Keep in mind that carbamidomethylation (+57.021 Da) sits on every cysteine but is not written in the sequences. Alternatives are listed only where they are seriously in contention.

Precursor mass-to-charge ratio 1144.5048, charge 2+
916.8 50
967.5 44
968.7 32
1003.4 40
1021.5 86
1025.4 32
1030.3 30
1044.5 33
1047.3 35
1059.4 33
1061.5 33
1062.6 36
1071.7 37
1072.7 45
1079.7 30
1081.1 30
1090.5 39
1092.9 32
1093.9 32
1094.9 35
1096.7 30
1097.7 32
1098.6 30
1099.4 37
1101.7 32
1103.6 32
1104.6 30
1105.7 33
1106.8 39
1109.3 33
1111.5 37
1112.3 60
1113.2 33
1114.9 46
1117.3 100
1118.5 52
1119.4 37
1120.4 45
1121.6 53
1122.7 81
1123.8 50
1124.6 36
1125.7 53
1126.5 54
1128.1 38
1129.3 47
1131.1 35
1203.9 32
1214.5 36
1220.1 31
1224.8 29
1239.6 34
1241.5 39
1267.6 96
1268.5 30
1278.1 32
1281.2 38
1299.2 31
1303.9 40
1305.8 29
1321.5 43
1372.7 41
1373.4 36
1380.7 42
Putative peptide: ASAVDAMDFINDATDVNDALGY - 60%; alternatively something unlisted - 40%
Assignments:
916.8 50 ?
967.5 44 y(9)
968.7 32 y(9) 13C
1003.4 40 ?
1021.5 86 b(10)
1025.4 32 ?
1030.3 30 ?
1044.5 33 ?
1047.3 35 ?
1059.4 33 ?
1061.5 33 ?
1062.6 36 ?
1071.7 37 ?
1072.7 45 ?
1079.7 30 ?
1081.1 30 ?
1090.5 39 ?
1092.9 32 ?
1093.9 32 ?
1094.9 35 ?
1096.7 30 ?
1097.7 32 ?
1098.6 30 ?
1099.4 37 ?
1101.7 32 ?
1103.6 32 ?
1104.6 30 ?
1105.7 33 ?
1106.8 39 ?
1109.3 33 ?
1111.5 37 ?
1112.3 60 ?
1113.2 33 ?
1114.9 46 ?
1117.3 100 ?
1118.5 52 ?
1119.4 37 ?
1120.4 45 ?
1121.6 53 ?
1122.7 81 ?
1123.8 50 ?
1124.6 36 ?
1125.7 53 ?
1126.5 54 ?
1128.1 38 ?
1129.3 47 ?
1131.1 35 ?
1203.9 32 ?
1214.5 36 ?
1220.1 31 ?
1224.8 29 ?
1239.6 34 ?
1241.5 39 ?
1267.6 96 y(12)
1268.5 30 y(12) 13C
1278.1 32 ?
1281.2 38 ?
1299.2 31 ?
1303.9 40 ?
1305.8 29 ?
1321.5 43 b(13)
1372.7 41 ?
1373.4 36 ?
1380.7 42 y(13)

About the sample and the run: The biological source of the sample is Homo sapiens. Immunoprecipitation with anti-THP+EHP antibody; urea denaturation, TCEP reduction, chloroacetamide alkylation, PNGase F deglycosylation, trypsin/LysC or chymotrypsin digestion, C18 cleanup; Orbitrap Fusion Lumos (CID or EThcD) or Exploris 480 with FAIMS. Conditions of this sample: method: Orbitrap Fusion Lumos, chymotrypsin digest, CID. Digestion: chymotrypsin. Fragmented by CID. Fragment masses are of low resolution, good to about 0.5 m/z.